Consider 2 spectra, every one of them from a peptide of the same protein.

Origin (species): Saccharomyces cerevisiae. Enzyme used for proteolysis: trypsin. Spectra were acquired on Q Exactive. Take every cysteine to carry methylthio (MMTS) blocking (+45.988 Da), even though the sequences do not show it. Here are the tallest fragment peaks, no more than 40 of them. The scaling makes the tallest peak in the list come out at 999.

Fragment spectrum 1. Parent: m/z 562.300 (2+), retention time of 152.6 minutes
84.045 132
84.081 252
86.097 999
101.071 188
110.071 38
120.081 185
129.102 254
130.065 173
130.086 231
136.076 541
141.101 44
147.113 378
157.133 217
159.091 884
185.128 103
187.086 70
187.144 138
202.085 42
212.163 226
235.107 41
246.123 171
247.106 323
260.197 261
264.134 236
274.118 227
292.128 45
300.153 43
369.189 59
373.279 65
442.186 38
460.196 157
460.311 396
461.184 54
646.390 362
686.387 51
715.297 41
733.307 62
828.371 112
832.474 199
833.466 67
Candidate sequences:
#1 QYWWSLLK 99%
What each peak is:
- 86.097: imm(L/I)
- 159.091: imm(W)
- 136.076: imm(Y)
- 460.311: y4+
- 147.113: y1+
- 646.390: y5+
- 260.197: y2+
- 129.102: y1-H2O+
- 84.081: imm(K-NH3)
- 264.134: a2+
- 130.086: y1-NH3+
- 274.118: b2-H2O+
- 832.474: y6+
- 101.071: a1+
- 460.196: b3-H2O+
- 84.045: imm(Q-NH3)
- 373.279: y3+
- 733.307: b5-H2O+
- 461.184: b3-NH3+
- 292.128: b2+

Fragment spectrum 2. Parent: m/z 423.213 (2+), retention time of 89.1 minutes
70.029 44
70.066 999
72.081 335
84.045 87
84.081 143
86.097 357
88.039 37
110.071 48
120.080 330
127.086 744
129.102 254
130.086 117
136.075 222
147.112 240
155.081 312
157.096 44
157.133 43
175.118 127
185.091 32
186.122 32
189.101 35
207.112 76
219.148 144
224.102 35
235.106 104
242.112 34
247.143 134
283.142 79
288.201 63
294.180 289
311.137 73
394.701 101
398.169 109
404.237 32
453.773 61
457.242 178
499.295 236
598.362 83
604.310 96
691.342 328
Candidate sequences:
#1 GPSFYFK 99%
What each peak is:
- 70.066: imm(P)
- 127.086: a2+
- 120.080: imm(F)
- 691.342: y5+
- 155.081: b2+
- 294.180: y2+
- 129.102: y1-H2O+
- 147.112: y1+
- 136.075: imm(Y)
- 457.242: y3+
- 84.081: imm(K-NH3)
- 130.086: y1-NH3+
- 398.169: int(SFY)
- 235.106: int(SF)
- 394.701: y6++
- 604.310: y4+
- 283.142: int(FY-CO)
- 207.112: int(SF-CO)
- 311.137: int(FY)
- 157.096: int(PS-CO)
- 224.102: b3-H2O+
- 242.112: b3+
- 185.091: int(PS)

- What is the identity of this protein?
  Phosphate permease PHO89 (PHO89, P38361).

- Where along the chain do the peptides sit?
  GPSFYFK (263-269), QYWWSLLK (341-348).

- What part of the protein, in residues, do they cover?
  They cover 3% of the protein, 15 of its 574 residues.